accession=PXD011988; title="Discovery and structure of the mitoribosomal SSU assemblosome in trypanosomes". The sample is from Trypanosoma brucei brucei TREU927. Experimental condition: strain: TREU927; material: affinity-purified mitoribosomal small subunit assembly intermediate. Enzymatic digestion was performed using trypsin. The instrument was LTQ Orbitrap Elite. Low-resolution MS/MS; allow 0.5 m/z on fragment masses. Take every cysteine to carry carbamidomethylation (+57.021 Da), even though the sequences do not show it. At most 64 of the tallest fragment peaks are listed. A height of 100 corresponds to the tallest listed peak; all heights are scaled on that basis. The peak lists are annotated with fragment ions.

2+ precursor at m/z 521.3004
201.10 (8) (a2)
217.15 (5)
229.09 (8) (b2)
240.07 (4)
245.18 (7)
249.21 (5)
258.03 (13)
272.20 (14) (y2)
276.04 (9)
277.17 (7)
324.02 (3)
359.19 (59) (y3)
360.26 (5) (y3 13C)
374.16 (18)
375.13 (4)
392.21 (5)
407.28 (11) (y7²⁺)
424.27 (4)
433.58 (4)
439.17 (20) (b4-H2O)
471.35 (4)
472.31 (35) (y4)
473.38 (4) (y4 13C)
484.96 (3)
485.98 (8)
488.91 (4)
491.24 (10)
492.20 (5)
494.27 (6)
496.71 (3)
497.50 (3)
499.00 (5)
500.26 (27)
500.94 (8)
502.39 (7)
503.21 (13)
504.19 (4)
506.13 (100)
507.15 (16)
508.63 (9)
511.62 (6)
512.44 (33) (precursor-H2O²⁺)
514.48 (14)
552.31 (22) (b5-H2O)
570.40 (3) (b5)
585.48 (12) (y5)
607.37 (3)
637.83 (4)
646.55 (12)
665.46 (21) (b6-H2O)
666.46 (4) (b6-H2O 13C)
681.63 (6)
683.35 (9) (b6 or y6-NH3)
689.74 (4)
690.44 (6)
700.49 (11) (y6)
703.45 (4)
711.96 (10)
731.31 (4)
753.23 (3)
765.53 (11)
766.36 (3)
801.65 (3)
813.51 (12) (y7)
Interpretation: EVLDILSPR - confident, 99%
Chemical formula: C46H80N12O15
Calculated monoisotopic mass: 1040.5866 Da
From protein: Peptidyl-prolyl cis-trans isomerase (Tb07.28B13.640, Q57WF8)
Species: Trypanosoma brucei